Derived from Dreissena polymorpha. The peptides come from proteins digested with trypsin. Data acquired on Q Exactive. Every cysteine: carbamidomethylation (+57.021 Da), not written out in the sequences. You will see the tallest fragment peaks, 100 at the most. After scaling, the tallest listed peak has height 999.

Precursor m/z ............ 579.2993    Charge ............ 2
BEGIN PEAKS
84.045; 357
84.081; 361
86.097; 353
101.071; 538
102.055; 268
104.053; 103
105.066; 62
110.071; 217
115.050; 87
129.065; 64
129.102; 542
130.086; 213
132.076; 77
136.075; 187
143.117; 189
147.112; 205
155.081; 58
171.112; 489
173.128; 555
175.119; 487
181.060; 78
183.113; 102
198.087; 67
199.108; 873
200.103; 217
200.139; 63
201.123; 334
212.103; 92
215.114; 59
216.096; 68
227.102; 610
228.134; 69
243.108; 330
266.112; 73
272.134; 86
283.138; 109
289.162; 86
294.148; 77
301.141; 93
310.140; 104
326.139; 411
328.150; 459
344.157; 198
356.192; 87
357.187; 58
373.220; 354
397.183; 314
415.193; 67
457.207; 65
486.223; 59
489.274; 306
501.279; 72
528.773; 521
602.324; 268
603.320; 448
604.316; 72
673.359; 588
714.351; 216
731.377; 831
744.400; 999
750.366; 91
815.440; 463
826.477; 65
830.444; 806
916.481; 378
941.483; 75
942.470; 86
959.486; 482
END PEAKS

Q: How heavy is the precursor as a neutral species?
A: Using (m/z − 1.00728) × 2, the mass is 1156.584 Da.

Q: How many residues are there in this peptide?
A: 10 residues.

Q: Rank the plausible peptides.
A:
- TPEVQNSINR - high

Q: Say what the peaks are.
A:
84.045,E-H2O immonium
86.097,L/I immonium
101.071,Q immonium
102.055,E immonium
171.112,a2
175.119,y1
199.108,b2
272.134,y2-NH3
289.162,y2
310.140,b3-H2O
328.150,b3
357.187,y6-H2O^2
489.274,y4
528.773,y9^2
603.320,y5
714.351,y6-NH3
731.377,y6
830.444,y7
941.483,y8-H2O
942.470,y8-NH3
959.486,y8

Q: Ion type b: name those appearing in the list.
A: b2 and b3.

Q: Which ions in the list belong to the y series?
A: y1, y2, y4, y5, y6, y7, y8 and y9.

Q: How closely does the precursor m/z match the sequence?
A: Expected m/z 579.2991; deviation +0.3 ppm.